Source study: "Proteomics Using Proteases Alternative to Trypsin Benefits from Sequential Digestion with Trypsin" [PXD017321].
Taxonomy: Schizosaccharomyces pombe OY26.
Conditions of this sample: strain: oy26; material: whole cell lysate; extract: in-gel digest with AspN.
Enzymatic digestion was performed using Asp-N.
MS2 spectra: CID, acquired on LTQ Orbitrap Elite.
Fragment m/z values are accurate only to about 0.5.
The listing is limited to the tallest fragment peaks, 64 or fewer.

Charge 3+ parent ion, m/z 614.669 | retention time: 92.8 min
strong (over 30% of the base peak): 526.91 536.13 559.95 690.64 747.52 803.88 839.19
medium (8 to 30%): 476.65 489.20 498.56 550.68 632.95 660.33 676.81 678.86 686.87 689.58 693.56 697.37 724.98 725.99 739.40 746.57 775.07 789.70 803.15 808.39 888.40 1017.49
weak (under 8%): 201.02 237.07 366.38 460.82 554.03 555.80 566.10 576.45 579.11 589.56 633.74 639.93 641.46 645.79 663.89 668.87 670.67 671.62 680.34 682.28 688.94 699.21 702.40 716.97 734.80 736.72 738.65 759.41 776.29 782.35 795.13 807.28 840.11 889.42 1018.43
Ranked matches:
1. DILRNFEEKPHLIAF (99%)
Mods: none; Elemental formula: C86H132N22O23; Cleavages seen: 7 of 14; Protein match: Signal recognition particle subunit srp68 (srp68, O74436); Location: 466-480; Species: Schizosaccharomyces pombe; Stretches of unproven order: D1-F6, P10-H11
Fragment matches: 201.02 [a2]; 237.07 [y2]; 498.56 [b12 3+ or b4]; 536.13 [b13 3+]; 559.95 [b14 3+]; 690.64 [b11 2+]; 697.37 [y6]; 759.41 [b6]; 803.88 [b13 2+]; 808.39 [y7-NH3]; 839.19 [b14 2+]; 888.40 [b7]; 889.42 [b7 isotope]; 1017.49 [b8]; 1018.43 [b8 isotope]